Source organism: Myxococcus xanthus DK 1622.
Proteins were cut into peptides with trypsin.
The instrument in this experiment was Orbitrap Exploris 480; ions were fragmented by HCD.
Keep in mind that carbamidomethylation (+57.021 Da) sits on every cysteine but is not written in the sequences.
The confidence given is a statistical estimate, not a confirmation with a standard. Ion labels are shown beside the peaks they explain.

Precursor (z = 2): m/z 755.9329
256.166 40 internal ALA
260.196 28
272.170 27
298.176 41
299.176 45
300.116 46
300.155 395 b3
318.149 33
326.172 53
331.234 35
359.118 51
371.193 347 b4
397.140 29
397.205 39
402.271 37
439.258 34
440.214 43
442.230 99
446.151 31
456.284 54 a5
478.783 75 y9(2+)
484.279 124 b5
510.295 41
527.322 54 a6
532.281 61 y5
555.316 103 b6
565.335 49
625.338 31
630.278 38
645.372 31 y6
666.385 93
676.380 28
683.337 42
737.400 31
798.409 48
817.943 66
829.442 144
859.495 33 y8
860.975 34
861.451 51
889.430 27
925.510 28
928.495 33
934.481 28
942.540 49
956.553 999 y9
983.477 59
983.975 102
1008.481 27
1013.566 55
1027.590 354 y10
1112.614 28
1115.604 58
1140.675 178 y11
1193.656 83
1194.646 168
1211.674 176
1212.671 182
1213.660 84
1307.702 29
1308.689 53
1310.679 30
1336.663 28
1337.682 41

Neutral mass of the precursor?
A neutral mass of 1509.851 Da follows from (m/z − 1.00728) × 2.

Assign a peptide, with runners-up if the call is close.
DALALAPTLLSAQAR
Chance of being right: 99%

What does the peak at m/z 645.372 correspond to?
Ion y6 is the peak at m/z 645.372: the last 6 residues (LSAQAR), charge 1+.

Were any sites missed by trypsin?
Missed sites: 0.

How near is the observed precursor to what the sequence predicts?
Using the theoretical m/z of 755.9330, one obtains an error of -0.2 ppm.